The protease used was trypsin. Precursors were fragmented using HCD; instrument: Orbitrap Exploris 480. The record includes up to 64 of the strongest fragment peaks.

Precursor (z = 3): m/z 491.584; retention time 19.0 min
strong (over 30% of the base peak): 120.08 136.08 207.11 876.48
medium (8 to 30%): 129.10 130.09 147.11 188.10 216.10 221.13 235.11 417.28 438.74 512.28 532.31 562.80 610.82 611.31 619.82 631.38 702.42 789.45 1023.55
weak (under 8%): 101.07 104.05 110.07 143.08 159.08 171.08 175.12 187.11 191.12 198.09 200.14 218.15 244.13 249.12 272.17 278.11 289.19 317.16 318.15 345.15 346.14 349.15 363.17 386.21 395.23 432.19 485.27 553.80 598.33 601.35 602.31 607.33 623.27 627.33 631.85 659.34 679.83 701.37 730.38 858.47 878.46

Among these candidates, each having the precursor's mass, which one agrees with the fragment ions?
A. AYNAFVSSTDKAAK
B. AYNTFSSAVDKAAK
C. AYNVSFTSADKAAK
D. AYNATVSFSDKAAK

AYNTFSSAVDKAAK (B).

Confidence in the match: confident, 99%
Ion assignments: 120.08 [F immonium] | 129.10 [y1-H2O] | 130.09 [y1-NH3] | 136.08 [Y immonium] | 143.08 [internal AA] | 147.11 [y1] | 159.08 [internal SA] | 188.10 [internal NT-CO] | 198.09 [internal NT-H2O] | 200.14 [y2-H2O] | 207.11 [a2] | 216.10 [internal NT] | 218.15 [y2] | 221.13 [internal TF-CO] | 235.11 [b2] | 244.13 [internal DK] | 249.12 [internal TF] | 278.11 [internal YN] | 289.19 [y3] | 345.15 [internal NTF-H2O] | 349.15 [b3] | 363.17 [internal NTF] | 395.23 [y8++] | 417.28 [y4] | 432.19 [b4-H2O] | 438.74 [y9++] | 512.28 [y10++] | 532.31 [y5] | 553.80 [y11-H2O++] | 562.80 [y11++] | 610.82 [y12-H2O++] | 611.31 [y12-NH3++] | 619.82 [y12++] | 631.38 [y6] | 702.42 [y7] | 789.45 [y8] | 858.47 [y9-H2O] | 876.48 [y9] | 1023.55 [y10]